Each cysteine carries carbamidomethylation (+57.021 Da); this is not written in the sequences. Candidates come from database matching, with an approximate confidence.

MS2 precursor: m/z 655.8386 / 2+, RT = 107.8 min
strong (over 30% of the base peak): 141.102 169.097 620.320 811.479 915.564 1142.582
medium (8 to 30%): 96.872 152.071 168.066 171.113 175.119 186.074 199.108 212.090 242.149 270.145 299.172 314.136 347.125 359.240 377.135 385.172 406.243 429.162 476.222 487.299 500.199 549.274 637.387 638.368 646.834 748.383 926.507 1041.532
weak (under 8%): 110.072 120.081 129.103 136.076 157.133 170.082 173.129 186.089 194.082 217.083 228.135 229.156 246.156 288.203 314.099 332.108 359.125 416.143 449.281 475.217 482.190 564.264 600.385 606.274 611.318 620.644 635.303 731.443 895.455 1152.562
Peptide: APTDDPNIQALR
Probability: 0.99
Next best: -
PTMs: none
Monoisotopic mass: 1309.6626 Da
Precursor error: +0.0 ppm
Backbone bonds with an ion: 10 of 11
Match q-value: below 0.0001
Residues whose order the peaks leave open: P6-N7
Matched peaks: 175.119 [y1], 288.203 [y2], 359.240 [y3], 487.299 [y4], 600.385 [y5], 811.479 [y7], 406.243 [y7^2], 926.507 [y8], 1041.532 [y9], 1142.582 [y10], 620.320 [y11^2], 169.097 [b2], 270.145 [b3], 385.172 [b4], 500.199 [b5], 611.318 [y11-H2O^2], 482.190 [b5-H2O], 141.102 [a2], 242.149 [a3], 646.834 [p-H2O^2], 171.113 [internal PT-CO], 199.108 [internal PT], 217.083 [internal TD], 228.135 [internal NI], 314.099 [internal TDD-H2O], 314.136 [internal PTD], 332.108 [internal TDD], 429.162 [internal PTDD]

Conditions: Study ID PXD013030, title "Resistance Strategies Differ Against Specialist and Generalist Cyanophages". Sample details: organism: Synechococcus; treatment: cyanophage infection. Digestion enzyme: trypsin. The measurements used Q Exactive as the mass spectrometer and HCD for fragmentation.